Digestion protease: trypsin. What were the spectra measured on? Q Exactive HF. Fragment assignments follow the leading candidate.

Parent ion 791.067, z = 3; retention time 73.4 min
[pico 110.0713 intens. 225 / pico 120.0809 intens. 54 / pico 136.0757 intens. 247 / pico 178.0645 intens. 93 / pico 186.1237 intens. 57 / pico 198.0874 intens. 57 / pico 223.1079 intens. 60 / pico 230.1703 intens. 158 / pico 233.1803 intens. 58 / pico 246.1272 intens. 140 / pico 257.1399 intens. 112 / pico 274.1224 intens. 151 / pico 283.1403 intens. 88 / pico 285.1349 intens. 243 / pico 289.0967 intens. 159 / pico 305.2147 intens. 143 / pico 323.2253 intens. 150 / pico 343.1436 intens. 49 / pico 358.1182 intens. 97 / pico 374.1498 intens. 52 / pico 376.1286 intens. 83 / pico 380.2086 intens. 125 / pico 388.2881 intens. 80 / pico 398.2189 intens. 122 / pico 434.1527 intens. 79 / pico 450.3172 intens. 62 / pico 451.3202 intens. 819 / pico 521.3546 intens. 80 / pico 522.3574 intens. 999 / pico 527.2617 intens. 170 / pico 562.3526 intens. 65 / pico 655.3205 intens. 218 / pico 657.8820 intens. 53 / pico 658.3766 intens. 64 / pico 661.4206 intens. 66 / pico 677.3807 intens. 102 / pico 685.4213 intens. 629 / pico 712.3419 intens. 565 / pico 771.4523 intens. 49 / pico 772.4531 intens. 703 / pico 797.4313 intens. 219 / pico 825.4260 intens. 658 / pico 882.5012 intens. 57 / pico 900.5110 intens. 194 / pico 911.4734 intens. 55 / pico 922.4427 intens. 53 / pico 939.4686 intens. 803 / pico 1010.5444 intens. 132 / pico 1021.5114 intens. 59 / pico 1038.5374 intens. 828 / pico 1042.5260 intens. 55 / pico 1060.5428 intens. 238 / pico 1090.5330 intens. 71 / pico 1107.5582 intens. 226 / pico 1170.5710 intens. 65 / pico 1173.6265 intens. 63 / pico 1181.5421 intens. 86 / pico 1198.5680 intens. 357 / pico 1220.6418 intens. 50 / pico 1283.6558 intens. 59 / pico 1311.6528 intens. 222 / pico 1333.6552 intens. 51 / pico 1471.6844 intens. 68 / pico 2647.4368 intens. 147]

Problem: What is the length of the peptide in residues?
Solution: 17 residues long.

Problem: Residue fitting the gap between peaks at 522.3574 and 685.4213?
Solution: The gap amounts to 163.0639; the matching residue is tyrosine (Y) at residue mass 163.0633.

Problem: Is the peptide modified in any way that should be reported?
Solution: Yes, the following: carbamidomethylation on C10, carbamidomethylation on C12 and a TMTpro tag on K17.

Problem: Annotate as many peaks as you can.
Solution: y1 451.3202, y2 522.3574, y3 685.4213, y4 772.4531, y5 900.5110, y6 1060.5428, y7 1173.6265, y8 1333.6552, b2 285.1349, b3 398.2189, b4 527.2617, b5 655.3205, b6 712.3419, b7 825.4260, b8 939.4686, b9 1038.5374, b10 1198.5680, b11 1311.6528, b12 1471.6844, y5-H2O 882.5012, y6-H2O 1042.5260, b3-H2O 380.2086, b8-NH3 922.4427, b9-NH3 1021.5114, b10-NH3 1181.5421, a2 257.1399, a7 797.4313, a8 911.4734, a9 1010.5444, a10 1170.5710, a11 1283.6558, internal C[+57.0215]L-CO 246.1272, internal C[+57.0215]L 274.1224, internal C[+57.0215]Q 289.0967, internal C[+57.0215]QS-H2O 358.1182, internal NVC[+57.0215] 374.1498, internal C[+57.0215]QS 376.1286, internal C[+57.0215]LC[+57.0215] 434.1527, H immonium 110.0713, F immonium 120.0809, Y immonium 136.0757, cleaved tag 305.2147

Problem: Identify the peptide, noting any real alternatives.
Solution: HFIEQGINVC[+57.0215]LC[+57.0215]QSYAK[+304.2071] (near certain, 99%)

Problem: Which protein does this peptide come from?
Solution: Aspartate aminotransferase, mitochondrial (Got2, P00507), residues 263 to 279 (not unique: other genes encoding it, 1).

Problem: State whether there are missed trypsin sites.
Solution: Missed sites: 0.